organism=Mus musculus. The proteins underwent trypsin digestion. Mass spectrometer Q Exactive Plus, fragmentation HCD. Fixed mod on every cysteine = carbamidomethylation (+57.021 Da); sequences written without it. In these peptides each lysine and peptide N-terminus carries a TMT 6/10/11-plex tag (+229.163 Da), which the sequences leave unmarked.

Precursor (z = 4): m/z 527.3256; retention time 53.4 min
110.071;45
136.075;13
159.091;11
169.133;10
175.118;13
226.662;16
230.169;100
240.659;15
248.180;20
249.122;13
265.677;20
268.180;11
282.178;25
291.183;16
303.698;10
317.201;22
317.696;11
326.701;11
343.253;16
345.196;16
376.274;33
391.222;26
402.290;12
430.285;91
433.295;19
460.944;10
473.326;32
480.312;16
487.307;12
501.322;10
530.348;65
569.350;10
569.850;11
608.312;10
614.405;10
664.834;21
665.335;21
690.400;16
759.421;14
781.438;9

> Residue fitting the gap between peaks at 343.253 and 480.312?
A gap of 137.059 fits histidine (H), residue mass 137.059.

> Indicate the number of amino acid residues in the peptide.
A total of 13 residues.

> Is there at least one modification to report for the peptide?
None to report.

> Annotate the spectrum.
y1+ +K 376.274
y2+ +G 433.295
y3+ +P 530.348
y3++ 265.677
b1+ +L 343.253
b2+ +H 480.312
b2++ 240.659
b3++ +T 291.183
b4++ +A 326.701
b5+ +E 781.438
b5++ 391.222
b8+++ +LEK 460.944
b3-H2O++ 282.178
b4-H2O++ 317.696
H immonium 110.071
tag ion 230.169

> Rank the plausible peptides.
LHTAELEKPVPGK
Confidence: 99%
Competing matches: none in contention

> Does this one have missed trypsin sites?
No missed cleavages.

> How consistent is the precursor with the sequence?
Calculation gives m/z 527.3277, hence an error of -4.0 ppm.

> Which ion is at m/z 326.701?
What appears at m/z 326.701 is b4++, namely the first 4 residues (LHTA), charge 2+.

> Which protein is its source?
Mismatch repair endonuclease PMS2 (Pms2, P54279), residues 387 to 399.